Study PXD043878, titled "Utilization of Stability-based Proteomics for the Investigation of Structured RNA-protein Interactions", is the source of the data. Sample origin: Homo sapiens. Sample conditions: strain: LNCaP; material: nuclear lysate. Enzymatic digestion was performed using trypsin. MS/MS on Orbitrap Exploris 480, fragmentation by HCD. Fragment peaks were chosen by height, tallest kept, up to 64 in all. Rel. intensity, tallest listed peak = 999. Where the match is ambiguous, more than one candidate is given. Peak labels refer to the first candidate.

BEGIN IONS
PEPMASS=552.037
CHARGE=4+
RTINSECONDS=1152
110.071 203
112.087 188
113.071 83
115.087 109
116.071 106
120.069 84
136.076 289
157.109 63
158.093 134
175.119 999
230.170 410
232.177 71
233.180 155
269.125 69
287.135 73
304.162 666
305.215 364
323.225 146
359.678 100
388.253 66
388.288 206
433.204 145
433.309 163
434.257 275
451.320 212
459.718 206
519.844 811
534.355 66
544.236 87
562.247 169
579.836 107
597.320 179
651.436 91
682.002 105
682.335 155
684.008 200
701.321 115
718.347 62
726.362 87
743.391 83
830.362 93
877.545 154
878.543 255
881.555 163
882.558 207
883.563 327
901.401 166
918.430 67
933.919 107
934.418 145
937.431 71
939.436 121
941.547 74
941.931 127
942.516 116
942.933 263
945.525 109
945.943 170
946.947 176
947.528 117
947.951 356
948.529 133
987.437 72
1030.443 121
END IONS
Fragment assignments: 175.119 is y1 +R, 304.162 is y2 +E, 433.204 is y3 +E, 562.247 is y4 +E, 718.347 is y5 +R, 359.678 is y5^2, 918.430 is y7 +AE, 459.718 is y7^2, 434.257 is b1 +[TMTpro]-E, 597.320 is b2 +Y, 726.362 is b3 +E, 579.836 is b4^2 +K[TMTpro], 157.109 is y1-18, 158.093 is y1-17, 287.135 is y2-17, 544.236 is y4-18, 701.321 is y5-17, 830.362 is y6-17, 901.401 is y7-17, 1030.443 is y8-17, 112.087 is imm R-17, 136.076 is imm Y, 305.215 is cleaved tag
Top hit: [TMTpro]-EYEK[TMTpro]EAEREEER - 0.99
Modified residues: a TMTpro tag on the N-terminus and a TMTpro tag on K4
Chemical formula: C81[13C]14H151N21[15N]4O34
Share of listed intensity explained: 41%
Bonds covered: 10 of 11
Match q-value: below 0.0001
From protein: RNA-binding protein 25 (RBM25, P49756)
Location: 474-485
Species: Homo sapiens
Measured neutral mass: 2204.119 Da
Order not fixed by the main ion series: A6-E7